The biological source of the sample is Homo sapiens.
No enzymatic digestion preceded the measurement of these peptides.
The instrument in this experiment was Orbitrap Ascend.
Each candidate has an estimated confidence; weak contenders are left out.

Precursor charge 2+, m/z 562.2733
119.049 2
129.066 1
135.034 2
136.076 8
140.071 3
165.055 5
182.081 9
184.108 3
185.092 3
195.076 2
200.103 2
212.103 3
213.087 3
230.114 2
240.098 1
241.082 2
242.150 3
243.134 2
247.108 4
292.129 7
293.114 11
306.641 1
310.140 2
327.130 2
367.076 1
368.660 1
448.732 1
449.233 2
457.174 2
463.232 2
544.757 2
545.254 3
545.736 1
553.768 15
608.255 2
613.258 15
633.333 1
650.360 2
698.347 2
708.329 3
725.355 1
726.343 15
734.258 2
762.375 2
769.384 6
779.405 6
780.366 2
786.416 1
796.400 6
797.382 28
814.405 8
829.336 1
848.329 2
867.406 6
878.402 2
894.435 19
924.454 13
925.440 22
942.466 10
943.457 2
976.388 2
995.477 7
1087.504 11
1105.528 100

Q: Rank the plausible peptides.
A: QTDERLAQY
ID confidence: secure, 99%

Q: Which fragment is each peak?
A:
* 182.081 = y1 +Y
* 310.140 = y2 +Q
* 650.360 = y5 +RLA
* 779.405 = y6 +E
* 894.435 = y7 +D
* 995.477 = y8 +T
* 230.114 = b2 +QT
* 814.405 = b7
* 942.466 = b8 +Q
* 292.129 = y2-H2O
* 293.114 = y2-NH3
* 633.333 = y5-NH3
* 762.375 = y6-NH3
* 212.103 = b2-H2O
* 213.087 = b2-NH3
* 327.130 = b3-H2O
* 613.258 = b5-NH3
* 306.641 = b5-H2O 2+
* 725.355 = b6-H2O
* 726.343 = b6-NH3
* 796.400 = b7-H2O
* 797.382 = b7-NH3
* 924.454 = b8-H2O
* 925.440 = b8-NH3
* 786.416 = a7
* 200.103 = internal AQ
* 136.076 = Imm-Y

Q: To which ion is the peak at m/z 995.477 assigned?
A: The signal at m/z 995.477 corresponds to y8, namely the last 8 residues (TDERLAQY), charge 1+.